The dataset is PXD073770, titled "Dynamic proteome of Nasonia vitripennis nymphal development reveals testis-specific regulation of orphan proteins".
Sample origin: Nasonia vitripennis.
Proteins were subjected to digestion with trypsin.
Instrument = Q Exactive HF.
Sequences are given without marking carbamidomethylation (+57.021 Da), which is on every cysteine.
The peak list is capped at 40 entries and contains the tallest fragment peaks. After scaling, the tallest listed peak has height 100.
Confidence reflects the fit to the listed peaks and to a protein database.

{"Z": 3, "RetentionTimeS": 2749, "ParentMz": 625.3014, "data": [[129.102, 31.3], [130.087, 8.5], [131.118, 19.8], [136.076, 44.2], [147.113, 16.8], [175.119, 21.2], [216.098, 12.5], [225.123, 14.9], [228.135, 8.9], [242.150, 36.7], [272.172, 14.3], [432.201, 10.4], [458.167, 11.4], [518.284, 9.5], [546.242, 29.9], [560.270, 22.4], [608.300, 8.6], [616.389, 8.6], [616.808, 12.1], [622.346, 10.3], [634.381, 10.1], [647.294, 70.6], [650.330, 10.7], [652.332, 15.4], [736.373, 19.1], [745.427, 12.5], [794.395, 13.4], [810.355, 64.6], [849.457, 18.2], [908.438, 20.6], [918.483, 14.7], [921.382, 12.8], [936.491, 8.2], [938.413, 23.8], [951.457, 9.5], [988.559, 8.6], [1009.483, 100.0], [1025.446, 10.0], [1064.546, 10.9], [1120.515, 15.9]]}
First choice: GTNVHLNLSQYTNCPR
Reliability: 99%
PTMs: only the fixed ones
Monoisotopic mass: 1872.8901 Da
Error: -4.1 ppm
Explained intensity: 50%
Backbone bonds with an ion: 9 of 15
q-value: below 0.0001
Measured neutral mass: 1872.882 Da
Peak labels: imm Y at 136.08 | y_1 at 175.12 | internal-TN at 216.10 | internal-LN at 228.14 | y_2 at 272.17 | y_3 at 432.20 | y_4 at 546.24 | y_5 at 647.29 | b_7 at 736.37 | y_6 at 810.36 | b_8 at 849.46 | b_9-H2O at 918.48 | y_7-NH3 at 921.38 | b_9 at 936.49 | y_7 at 938.41 | y_8 at 1025.45 | b_10 at 1064.55 | y_9-H2O at 1120.52